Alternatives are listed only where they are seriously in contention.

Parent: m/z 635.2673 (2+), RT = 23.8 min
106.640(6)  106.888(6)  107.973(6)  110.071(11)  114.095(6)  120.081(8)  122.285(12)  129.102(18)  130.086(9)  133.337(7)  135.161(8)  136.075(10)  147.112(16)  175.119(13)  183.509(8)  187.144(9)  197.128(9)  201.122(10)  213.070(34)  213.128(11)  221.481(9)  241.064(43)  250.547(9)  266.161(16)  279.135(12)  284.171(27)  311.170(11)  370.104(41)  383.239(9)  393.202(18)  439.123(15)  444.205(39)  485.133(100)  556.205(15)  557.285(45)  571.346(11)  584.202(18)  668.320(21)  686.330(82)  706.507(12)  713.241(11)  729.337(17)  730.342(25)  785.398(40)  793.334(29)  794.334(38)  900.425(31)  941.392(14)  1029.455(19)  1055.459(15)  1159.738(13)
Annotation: imm H (110.071) | y1-H2O (129.102) | y1-NH3 (130.086) | y1 (147.112) | a2 (213.070) | b2 (241.064) | y2-H2O (266.161) | y2 (284.171) | b3 (370.104) | y6²⁺ (393.202) | y3 (444.205) | b4 (485.133) | a5 (556.205) | y4 (557.285) | b5 (584.202) | y5-H2O (668.320) | y5 (686.330) | b6 (713.241) | y6 (785.398) | y7 (900.425) | y8 (1029.455)
Candidate: C(+39.99)PEDVELC(+57.02)HK, 0.75

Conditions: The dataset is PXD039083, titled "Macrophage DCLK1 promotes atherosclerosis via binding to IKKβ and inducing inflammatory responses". Organism of origin: Homo sapiens. The sample: strain: HEK293T; material: cell lysate immunoprecipitate; genotype: Flag-DCLK1 overexpression; extract: co-immunoprecipitation. Digest: trypsin. The peptide ions were fragmented by HCD; the mass spectrometer was Q Exactive Plus.